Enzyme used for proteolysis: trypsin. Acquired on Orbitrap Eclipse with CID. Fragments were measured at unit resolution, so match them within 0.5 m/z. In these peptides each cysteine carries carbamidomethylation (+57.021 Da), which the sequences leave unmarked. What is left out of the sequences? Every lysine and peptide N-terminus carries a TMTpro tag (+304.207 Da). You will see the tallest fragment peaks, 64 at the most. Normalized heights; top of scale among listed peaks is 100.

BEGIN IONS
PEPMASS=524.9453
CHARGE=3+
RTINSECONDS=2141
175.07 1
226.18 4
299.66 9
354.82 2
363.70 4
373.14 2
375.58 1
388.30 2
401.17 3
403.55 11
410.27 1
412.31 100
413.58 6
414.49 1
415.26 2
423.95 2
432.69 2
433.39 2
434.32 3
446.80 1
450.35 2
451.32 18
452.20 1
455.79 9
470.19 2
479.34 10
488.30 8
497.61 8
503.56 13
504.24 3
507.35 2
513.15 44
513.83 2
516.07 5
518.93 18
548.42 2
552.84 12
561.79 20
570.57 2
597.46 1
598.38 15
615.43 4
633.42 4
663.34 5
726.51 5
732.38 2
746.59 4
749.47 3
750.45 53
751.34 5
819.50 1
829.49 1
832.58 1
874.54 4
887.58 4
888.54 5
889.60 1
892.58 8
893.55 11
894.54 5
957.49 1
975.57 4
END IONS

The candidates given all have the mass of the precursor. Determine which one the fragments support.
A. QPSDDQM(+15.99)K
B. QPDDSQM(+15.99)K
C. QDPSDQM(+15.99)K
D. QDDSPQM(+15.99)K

Select D (QDDSPQM(+15.99)K). A count of matched b and y ions gives 10 for A, 9 for B, 12 for C and 15 for D.

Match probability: 0.99
Identified fragments: 412.31 [y4 2+] | 750.45 [b4] | 513.15 [y6 2+] | 561.79 [b7 2+ or y7-H2O 2+] | 451.32 [y1] | 518.93 [prec-H2O 3+] | 598.38 [y2] | 552.84 [b7-H2O 2+] | 893.55 [y5-NH3] | 479.34 [b6-H2O 2+] | 455.79 [y5 2+] | 299.66 [y2 2+] | 488.30 [b6 2+] | 663.34 [b3] | 726.51 [y3] | 751.34 [b4 isotope] | 894.54 [y5-NH3 isotope] | 226.18 [y1 2+] | 363.70 [y3 2+] | 975.57 [b6] | 504.24 [y6-H2O 2+] | 434.32 [y1-NH3] | 452.20 [y1 isotope]